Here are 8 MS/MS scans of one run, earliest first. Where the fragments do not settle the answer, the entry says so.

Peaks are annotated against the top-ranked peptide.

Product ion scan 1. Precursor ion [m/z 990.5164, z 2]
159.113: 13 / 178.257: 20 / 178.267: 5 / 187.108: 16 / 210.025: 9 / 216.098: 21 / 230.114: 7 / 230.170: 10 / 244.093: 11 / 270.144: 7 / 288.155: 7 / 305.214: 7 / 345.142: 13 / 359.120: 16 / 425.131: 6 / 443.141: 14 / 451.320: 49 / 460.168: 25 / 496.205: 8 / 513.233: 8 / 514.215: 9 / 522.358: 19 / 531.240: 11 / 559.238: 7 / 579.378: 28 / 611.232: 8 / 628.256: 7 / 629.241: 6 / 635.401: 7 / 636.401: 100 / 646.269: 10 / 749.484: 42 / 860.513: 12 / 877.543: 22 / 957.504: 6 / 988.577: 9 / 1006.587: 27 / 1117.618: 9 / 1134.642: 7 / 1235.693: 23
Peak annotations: y1 = 451.320; y2 = 522.358; y3 = 579.378; y4 = 636.401; y5 = 749.484; y6 = 877.543; y7 = 1006.587; y8 = 1134.642; y9 = 1235.693; b2 = 187.108; b3 = 288.155; b5 = 531.240; b6 = 646.269; y6-NH3 = 860.513; y7-H2O = 988.577; y8-NH3 = 1117.618; b3-H2O = 270.144; b5-H2O = 513.233; b5-NH3 = 514.215; b6-H2O = 628.256; b6-NH3 = 629.241; a2 = 159.113; int TN = 216.098; int TQ = 230.114; int NE = 244.093; int TNE = 345.142; int NED = 359.120; int TNED = 460.168; cleaved tag = 305.214
Proposed sequence: SVTNEDVTQEQLGGAK(tmtpro) [99%]
Calculated monoisotopic mass: 1979.0132 Da; Residues the ladder does not order: S1-V2, N4-E5

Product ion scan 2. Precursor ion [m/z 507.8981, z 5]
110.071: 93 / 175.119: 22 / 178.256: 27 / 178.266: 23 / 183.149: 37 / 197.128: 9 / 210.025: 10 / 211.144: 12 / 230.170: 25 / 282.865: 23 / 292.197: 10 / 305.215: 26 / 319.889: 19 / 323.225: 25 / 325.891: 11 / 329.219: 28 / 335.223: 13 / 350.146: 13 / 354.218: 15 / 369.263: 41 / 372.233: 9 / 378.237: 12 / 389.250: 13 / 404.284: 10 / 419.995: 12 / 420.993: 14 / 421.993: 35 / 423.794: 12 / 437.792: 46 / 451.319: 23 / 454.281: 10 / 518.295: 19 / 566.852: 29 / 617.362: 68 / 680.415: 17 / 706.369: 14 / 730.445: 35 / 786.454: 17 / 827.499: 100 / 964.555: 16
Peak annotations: nothing assigned
Proposed sequence: none found

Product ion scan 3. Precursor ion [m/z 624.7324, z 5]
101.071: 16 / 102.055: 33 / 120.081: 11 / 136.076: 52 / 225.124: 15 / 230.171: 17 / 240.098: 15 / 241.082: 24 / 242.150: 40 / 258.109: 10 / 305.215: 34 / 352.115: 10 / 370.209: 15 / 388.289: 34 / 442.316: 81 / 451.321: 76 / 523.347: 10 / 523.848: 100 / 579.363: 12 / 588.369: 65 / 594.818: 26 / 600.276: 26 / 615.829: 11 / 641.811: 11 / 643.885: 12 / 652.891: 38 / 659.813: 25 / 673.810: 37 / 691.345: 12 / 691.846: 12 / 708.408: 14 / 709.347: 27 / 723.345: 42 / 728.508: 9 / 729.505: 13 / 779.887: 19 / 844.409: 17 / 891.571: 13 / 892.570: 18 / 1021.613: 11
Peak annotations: y1 = 451.321; y2(2+) = 442.316; y3(2+) = 523.848; y4(2+) = 588.369; y5(2+) = 652.891; b2 = 242.150; b3 = 370.209; b9(2+) = 600.276; b10(2+) = 673.810; b11(2+) = 723.345; b12(2+) = 779.887; b13(2+) = 844.409; y4-H2O(2+) = 579.363; y5-H2O(2+) = 643.885; y6-NH3(2+) = 708.408; b2-NH3 = 225.124; int EQ-H2O = 240.098; int EQ = 258.109; imm. Q = 101.071; imm. E = 102.055; imm. F = 120.081; imm. Y = 136.076; cleaved tag = 305.215
Proposed sequence: LQQFFNHHM(ox)FVLEQEEYK(tmtpro)K(tmtpro) [75%]; or LQQFFNH(ox)HMFVLEQEEYK(tmtpro)K(tmtpro) [10%]; or LQQFFNHH(ox)MFVLEQEEYK(tmtpro)K(tmtpro) [10%]

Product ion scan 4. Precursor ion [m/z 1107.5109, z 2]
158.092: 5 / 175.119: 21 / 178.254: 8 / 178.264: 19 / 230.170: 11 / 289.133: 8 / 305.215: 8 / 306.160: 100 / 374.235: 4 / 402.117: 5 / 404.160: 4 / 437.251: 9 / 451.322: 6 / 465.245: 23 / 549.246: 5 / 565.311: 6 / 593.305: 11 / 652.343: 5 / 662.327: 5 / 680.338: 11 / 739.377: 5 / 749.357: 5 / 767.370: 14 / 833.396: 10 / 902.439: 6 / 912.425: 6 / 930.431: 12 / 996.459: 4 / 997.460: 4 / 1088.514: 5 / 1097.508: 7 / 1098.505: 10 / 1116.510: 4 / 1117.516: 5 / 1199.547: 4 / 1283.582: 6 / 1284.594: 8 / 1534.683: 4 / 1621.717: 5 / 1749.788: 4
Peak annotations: y1 = 175.119; y2 = 306.160; y4 = 549.246; y5 = 662.327; y7 = 833.396; y8 = 996.459; y9 = 1097.508; y10 = 1283.582; b1 = 465.245; b2 = 593.305; b3 = 680.338; b4 = 767.370; b5 = 930.431; b6 = 1116.510; y1-NH3 = 158.092; y2-NH3 = 289.133; y3-NH3 = 404.160; b4-H2O = 749.357; b5-H2O = 912.425; b7-H2O = 1199.547; a1 = 437.251; a2 = 565.311; a3 = 652.343; a4 = 739.377; a5 = 902.439; a6 = 1088.514; p-NH3(2+) = 1098.505; cleaved tag = 305.215; y8 isotope = 997.460; b6 isotope = 1117.516; y10 isotope = 1284.594
Proposed sequence: (tmtpro)-C(cam)QSSYWTYGNIQDMR via the M+1 peak [99%]
Calculated monoisotopic mass: 2212.0002 Da; Residues the ladder does not order: G9-N10, Q12-D13

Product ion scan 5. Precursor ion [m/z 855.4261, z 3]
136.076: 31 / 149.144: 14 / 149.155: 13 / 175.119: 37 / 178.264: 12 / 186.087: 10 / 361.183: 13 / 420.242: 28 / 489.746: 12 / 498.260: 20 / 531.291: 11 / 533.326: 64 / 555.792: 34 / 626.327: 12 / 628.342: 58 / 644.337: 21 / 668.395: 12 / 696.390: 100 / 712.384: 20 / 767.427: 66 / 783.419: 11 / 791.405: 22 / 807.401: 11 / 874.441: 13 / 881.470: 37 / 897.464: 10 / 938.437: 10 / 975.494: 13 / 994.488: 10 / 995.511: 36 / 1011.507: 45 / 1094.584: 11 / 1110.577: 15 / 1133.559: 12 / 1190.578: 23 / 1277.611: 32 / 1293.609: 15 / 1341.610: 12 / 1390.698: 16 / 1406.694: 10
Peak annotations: y1 = 175.119; y3 = 361.183; y5 = 531.291; y6 = 628.342; y7 = 791.405; b1 = 420.242; b2 = 533.326; b3 = 696.390; b4 = 767.427; b5 = 881.470; b6 = 995.511; b7 = 1094.584; a3 = 668.395; int AN = 186.087; imm. Y = 136.076
Proposed sequence: (tmtpro)-DLYANNVLSGGTTM(diox)YPGIADR [85%]; or something unlisted [15%]
Calculated monoisotopic mass: 2563.2549 Da; Residues the ladder does not order: L8-M14, G17-I18, A19-D20

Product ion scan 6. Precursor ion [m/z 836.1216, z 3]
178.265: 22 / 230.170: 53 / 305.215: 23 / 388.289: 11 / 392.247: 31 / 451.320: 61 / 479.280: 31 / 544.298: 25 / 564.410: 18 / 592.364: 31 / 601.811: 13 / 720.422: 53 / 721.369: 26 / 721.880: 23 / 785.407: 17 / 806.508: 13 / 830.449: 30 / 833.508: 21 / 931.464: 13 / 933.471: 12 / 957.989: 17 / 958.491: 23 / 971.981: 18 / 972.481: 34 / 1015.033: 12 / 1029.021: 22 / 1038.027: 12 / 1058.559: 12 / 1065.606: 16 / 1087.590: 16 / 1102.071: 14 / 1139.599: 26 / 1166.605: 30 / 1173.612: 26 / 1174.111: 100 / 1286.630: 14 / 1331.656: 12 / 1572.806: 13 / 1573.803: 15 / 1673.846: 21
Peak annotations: y1 = 451.320; y2 = 564.410; y4 = 806.508; y6 = 1065.606; y7(2+) = 601.811; y8 = 1331.656; y11 = 1572.806; y12 = 1673.846; b1 = 392.247; b2 = 479.280; b3 = 592.364; b4 = 720.422; b5 = 833.508; p-NH3(3+) = 830.449; cleaved tag = 305.215; y11 isotope = 1573.803
Proposed sequence: (tmtpro)-SSIQITGALEDQMNQLK(tmtpro), carrying a sodium ion in place of a proton (+21.982 Da) at an undetermined site [90%]

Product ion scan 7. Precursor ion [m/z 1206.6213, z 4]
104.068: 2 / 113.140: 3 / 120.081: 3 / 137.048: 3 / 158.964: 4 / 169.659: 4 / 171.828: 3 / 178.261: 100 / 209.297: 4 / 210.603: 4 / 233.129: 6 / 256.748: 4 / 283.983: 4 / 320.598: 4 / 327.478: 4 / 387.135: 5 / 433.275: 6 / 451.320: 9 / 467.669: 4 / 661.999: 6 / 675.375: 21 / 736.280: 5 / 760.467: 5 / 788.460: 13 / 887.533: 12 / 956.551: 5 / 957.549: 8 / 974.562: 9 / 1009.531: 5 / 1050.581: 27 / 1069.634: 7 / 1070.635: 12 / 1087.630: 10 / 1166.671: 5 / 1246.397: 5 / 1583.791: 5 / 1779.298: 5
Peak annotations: y1 = 451.320; y7 = 1050.581; b1 = 433.275; b4 = 675.375; b5 = 788.460; b6 = 887.533; b7 = 974.562; b8 = 1087.630; b7-H2O = 956.551; b8-H2O = 1069.634; b9-H2O = 1166.671; a5 = 760.467; int PEC(cam) = 387.135; imm. F = 120.081; b7-H2O isotope = 957.549; b8-H2O isotope = 1070.635
Proposed sequence: (tmtpro)-QGANIVSLPEC(cam)FNSPYGTTYFPDYAEK(tmtpro)IPGESTQK(tmtpro) via the M+2 peak [55%]; or (tmtpro)-QGANIVSLPEC(cam)FN(deam)SPYGTTYFPDYAEK(tmtpro)IPGESTQK(tmtpro) via the M+1 peak [5%]; or something unlisted [40%]

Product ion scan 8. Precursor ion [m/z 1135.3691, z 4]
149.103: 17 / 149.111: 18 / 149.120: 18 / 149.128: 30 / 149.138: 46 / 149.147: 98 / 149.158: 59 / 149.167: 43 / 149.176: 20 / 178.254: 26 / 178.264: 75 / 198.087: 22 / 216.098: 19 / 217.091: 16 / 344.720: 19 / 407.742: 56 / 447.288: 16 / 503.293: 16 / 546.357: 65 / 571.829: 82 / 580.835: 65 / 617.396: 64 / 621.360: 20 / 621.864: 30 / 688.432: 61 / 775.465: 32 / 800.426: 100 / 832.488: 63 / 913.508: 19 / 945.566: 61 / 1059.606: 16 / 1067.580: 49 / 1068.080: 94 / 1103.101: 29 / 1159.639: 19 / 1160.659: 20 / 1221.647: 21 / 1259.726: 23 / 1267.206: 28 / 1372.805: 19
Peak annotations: y4 = 503.293; y7 = 800.426; y8 = 913.508; y16(2+) = 1067.580; y17(2+) = 1103.101; y18(2+) = 1159.639; b2 = 447.288; b3 = 546.357; b4 = 617.396; b5 = 688.432; b6 = 775.465; b7 = 832.488; b8 = 945.566; b9 = 1059.606; b10 = 1160.659; b11 = 1259.726; b12 = 1372.805; int NT-H2O = 198.087; int NT = 216.098; y16(2+) isotope = 1068.080
Proposed sequence: (tmtpro)-AAVAASGLNTVLEGDGQFTLLAPTNEAFEK(tmtpro)IPAETLNR via the M+1 peak [90%]
Calculated monoisotopic mass: 4536.4361 Da; Residues the ladder does not order: A1-A2, E13-L20, P23-K30, P32-E34, T35-R38

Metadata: The biological material was derived from Mus musculus. The sample: material: heart. Cleaved with trypsin. MS2 spectra: HCD, acquired on Orbitrap Fusion Lumos.